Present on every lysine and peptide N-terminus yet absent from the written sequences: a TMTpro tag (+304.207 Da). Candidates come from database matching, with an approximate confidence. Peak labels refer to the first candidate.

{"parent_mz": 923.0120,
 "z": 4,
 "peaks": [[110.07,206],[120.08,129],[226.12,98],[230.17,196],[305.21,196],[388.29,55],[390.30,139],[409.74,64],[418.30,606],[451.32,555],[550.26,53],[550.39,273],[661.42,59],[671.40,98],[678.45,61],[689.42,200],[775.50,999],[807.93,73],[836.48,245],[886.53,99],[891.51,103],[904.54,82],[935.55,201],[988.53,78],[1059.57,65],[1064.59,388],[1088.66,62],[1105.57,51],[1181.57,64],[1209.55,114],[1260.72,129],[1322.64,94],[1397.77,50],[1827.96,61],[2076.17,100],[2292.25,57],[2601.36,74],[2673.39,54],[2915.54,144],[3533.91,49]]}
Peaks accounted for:
y1 +K: 451.32
y2 +V: 550.39
y3 +Q: 678.45
y4 +P: 775.50
y5 +E: 904.54
y7 +AL: 1088.66
y13: 2076.17
y15 +SE: 2292.25
b1 +L: 418.30
b4 +PSS: 689.42
b5 +F: 836.48
b6 +V: 935.55
b7 +E: 1064.59
b9 +PV: 1260.72
b10 +H: 1397.77
b18: 2601.36
y3-17: 661.42
y5-18: 886.53
b4-18: 671.40
a1: 390.30
int PQ: 226.12
int PVHSE: 550.26
int PVKDED: 988.53
imm(H): 110.07
imm(F): 120.08
tag ion: 305.21
Top candidate: LPSSFVEPVHSEPVKDEDALEPQVK (99%)
Molecular formula: C148[13C]21H269N33[15N]6O51; Calculated mass: 3688.0181 Da; Error: +0.2 ppm; Matched intensity: 82%; Bonds covered: 14 of 24; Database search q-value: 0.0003; Organism: Mus musculus; Stretches of unproven order: P2-S4, P8-V9, S11-E12, P13-D18, A19-L20

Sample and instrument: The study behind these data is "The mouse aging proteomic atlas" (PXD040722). Source organism: Mus musculus. Sample conditions: strain: C57BL/6J; genotype: wild type; mixed in run: ages 6, 15, 24 and 30 months. Enzyme used for proteolysis: trypsin. Run on Orbitrap Fusion Lumos.